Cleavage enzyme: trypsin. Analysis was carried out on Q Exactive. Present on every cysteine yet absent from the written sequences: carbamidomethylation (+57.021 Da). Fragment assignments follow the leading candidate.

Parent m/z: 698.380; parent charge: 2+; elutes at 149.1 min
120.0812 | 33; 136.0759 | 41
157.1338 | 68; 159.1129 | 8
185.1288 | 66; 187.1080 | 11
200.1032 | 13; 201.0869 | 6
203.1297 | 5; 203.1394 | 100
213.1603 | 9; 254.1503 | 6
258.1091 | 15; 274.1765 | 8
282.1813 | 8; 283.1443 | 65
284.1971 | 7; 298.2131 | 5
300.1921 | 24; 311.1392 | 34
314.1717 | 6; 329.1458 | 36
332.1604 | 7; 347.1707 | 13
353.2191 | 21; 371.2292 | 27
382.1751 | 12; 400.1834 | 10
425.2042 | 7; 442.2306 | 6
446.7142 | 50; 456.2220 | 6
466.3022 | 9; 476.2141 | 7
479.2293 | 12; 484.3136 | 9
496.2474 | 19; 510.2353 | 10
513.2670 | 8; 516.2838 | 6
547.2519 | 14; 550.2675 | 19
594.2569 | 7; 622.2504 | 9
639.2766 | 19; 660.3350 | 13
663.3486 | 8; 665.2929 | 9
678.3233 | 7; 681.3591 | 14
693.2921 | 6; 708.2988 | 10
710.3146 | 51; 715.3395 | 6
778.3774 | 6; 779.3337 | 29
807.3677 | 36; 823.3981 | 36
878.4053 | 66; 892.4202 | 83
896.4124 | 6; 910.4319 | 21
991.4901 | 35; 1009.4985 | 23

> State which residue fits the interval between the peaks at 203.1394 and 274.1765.
The spacing of 71.0371 matches alanine (A), whose residue mass is 71.0371.

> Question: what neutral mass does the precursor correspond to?
Multiplying (m/z − 1.00728) by 2 gives a neutral mass of 1394.745 Da.

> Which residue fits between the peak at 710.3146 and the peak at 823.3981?
The two peaks differ by 113.0835; this matches leucine or isoleucine (L/I), residue mass 113.0841.

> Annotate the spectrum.
y2 +LA 203.1394
y3 +A 274.1765
b2 +YF 311.1392
b3 +A 382.1751
b4 +Q 510.2353
b5 +E 639.2766
b6 +A 710.3146
b7 +I 823.3981
b8 +S 910.4319
b9 +V 1009.4985
y2-H2O 185.1288
b5-NH3 622.2504
b6-NH3 693.2921
b8-H2O 892.4202
b9-H2O 991.4901
a2 283.1443
int SV-CO 159.1129
int SV 187.1080
int AQ 200.1032
int EA 201.0869
int VL 213.1603
int QE 258.1091
int ISV-H2O 282.1813
int VLA 284.1971
int LAL 298.2131
int ISV 300.1921
int EAI 314.1717
int AQE 329.1458
int FAQ 347.1707
int AISV 371.2292
int AQEA 400.1834
int QEAI 442.2306
int FAQE 476.2141
Imm-F 120.0812
Imm-Y 136.0759

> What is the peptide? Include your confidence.
YFAQEAISVLALA 0.99

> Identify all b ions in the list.
b2, b3, b4, b5, b6, b7, b8 and b9.

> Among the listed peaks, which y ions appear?
y2 and y3.

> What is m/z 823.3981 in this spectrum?
The m/z 823.3981 peak is b7, meaning the first 7 residues (YFAQEAI), charge 1+.